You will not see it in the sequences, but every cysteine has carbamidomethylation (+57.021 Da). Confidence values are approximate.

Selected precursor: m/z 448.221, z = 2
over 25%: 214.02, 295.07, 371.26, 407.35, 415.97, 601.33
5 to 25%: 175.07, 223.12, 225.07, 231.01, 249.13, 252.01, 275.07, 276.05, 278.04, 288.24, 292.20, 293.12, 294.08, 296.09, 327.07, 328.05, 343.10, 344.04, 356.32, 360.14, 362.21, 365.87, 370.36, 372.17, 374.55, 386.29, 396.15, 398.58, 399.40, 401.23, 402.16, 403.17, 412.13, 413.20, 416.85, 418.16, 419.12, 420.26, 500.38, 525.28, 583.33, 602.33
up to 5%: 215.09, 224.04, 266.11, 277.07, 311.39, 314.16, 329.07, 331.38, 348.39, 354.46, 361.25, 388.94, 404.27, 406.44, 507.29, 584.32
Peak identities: 175.07: y1 | 371.26: y3 | 500.38: y4 | 601.33: y5 | 295.07: b2 | 396.15: b3 | 525.28: b4 | 583.33: y5-H2O | 507.29: b4-H2O | 372.17: y3 13C | 602.33: y5 13C
First choice: FM(ox)TEPVR (99%)
Elemental formula: C39H62N10O12S
Intensity explained: 35%
Bonds covered: 4 of 6
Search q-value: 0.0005
Protein: Probable eukaryotic initiation factor 4A (TCDM_08391, V5ASE8)
Location: 216-222
Order not shown by the fragments: F1-M2, P5-V6

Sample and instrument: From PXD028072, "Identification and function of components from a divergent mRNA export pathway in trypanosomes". Organism: Trypanosoma cruzi Dm28c. Sample details: strain: Dm28c; treatment: pull-down bait TceIF4AIII. Protease for the digest: trypsin. Spectra from LTQ Orbitrap XL ETD. Fragments were measured at unit resolution, so match them within 0.5 m/z.